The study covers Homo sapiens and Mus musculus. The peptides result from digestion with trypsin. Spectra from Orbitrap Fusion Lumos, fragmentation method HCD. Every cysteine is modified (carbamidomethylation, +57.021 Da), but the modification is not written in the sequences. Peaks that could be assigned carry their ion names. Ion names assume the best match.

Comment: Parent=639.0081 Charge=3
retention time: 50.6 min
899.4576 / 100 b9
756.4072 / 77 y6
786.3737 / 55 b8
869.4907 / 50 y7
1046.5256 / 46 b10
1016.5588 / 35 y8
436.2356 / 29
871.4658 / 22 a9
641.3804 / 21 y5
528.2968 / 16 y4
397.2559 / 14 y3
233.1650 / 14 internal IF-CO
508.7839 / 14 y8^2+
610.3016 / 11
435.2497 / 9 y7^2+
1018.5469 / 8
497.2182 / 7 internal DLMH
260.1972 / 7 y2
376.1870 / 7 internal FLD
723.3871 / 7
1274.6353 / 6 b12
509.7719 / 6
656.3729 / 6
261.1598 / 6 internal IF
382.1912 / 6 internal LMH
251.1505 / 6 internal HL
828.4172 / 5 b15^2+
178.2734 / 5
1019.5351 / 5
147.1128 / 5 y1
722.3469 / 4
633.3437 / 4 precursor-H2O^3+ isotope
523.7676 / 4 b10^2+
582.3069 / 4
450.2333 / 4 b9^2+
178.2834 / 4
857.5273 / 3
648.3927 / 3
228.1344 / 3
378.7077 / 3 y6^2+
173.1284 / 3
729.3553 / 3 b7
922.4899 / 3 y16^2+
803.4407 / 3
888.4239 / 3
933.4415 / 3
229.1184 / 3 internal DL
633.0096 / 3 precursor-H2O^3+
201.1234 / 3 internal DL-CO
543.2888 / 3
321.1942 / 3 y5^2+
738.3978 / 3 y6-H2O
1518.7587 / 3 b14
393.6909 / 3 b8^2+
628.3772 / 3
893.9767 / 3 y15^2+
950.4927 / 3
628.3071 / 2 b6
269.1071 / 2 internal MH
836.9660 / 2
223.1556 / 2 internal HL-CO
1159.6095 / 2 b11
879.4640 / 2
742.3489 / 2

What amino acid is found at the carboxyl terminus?
Residue: lysine (K).

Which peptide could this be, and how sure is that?
AGDLRDTGIFLDLMHLK - 0.99

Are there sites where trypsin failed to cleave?
Missed cleavage count: 1; located after R5.